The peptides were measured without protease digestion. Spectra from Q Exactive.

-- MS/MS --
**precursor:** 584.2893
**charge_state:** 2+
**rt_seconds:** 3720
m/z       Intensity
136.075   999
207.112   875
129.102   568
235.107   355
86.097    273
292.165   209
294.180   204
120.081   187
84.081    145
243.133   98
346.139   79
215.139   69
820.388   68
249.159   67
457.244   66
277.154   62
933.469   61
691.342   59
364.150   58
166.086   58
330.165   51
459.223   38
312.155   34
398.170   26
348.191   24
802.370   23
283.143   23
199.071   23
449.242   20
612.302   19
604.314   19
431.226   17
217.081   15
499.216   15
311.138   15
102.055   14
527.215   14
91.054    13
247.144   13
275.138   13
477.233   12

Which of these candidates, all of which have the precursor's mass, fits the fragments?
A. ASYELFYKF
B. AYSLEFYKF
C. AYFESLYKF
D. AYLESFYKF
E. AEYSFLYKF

Choose D, AYLESFYKF. Matched ions (b and y): 4 for A, 6 for B, 5 for C, 10 for D and 4 for E.

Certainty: 0.99
Matched peaks:
immonium Y 136.08
a2 207.11
b2 235.11
immonium L/I 86.10
internal-YK 292.17
y2 294.18
immonium F 120.08
immonium K-NH3 84.08
internal-LE 243.13
internal-ESF-H2O 346.14
internal-LE-CO 215.14
y6 820.39
y3 457.24
y2-NH3 277.15
y7 933.47
y5 691.34
internal-ESF 364.15
y1 166.09
internal-LES 330.17
b4-H2O 459.22
internal-LES-H2O 312.16
internal-SFY 398.17
b3 348.19
y6-H2O 802.37
internal-FY-CO 283.14
internal-ES-H2O 199.07
a4 449.24
y4 604.31
internal-ES 217.08
internal-FY 311.14
immonium E 102.06
internal-ESFY 527.22
b4 477.23